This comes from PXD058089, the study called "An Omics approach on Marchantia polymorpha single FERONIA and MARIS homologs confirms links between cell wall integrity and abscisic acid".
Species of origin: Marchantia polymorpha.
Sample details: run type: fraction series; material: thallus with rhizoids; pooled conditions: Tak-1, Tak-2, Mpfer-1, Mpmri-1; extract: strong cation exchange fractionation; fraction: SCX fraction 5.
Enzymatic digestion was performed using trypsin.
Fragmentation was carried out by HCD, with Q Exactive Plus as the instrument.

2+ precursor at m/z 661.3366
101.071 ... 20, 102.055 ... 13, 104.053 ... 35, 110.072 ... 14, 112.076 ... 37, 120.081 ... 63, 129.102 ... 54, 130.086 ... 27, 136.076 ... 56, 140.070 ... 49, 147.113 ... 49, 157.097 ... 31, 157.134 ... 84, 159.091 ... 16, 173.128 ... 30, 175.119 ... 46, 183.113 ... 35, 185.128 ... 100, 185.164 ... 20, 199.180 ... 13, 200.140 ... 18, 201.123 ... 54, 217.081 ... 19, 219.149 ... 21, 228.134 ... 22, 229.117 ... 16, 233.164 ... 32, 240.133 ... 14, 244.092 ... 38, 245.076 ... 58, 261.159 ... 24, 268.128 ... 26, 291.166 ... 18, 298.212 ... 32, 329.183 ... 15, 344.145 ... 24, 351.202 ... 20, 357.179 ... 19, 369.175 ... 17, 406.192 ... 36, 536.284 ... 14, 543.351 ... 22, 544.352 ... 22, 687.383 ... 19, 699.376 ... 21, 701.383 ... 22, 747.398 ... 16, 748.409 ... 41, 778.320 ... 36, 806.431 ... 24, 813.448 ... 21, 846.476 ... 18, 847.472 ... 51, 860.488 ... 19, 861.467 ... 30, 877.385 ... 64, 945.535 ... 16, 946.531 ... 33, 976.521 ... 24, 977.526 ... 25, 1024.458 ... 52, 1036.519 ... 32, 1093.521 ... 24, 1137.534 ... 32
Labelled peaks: {"147.11": "y1", "291.17": "y3", "406.19": "y4", "778.32": "y7", "877.39": "y8", "1024.46": "y9", "1137.53": "y10", "185.13": "b2", "298.21": "b3", "544.35": "b5", "129.10": "y1-18", "130.09": "y1-17", "157.13": "a2", "102.06": "E immonium", "120.08": "F immonium"}
Best candidate: AILFVNEEN[Deamidated]GSK
Confidence in the match: confident
PTMs: deamidation on N9 | Theoretical neutral mass: 1320.6561 Da | Precursor mass error: +1.9 ppm | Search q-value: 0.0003 | Precursor neutral mass: 1320.659 Da | Residues the ladder does not order: A1-I2, N6-E8, G10-S11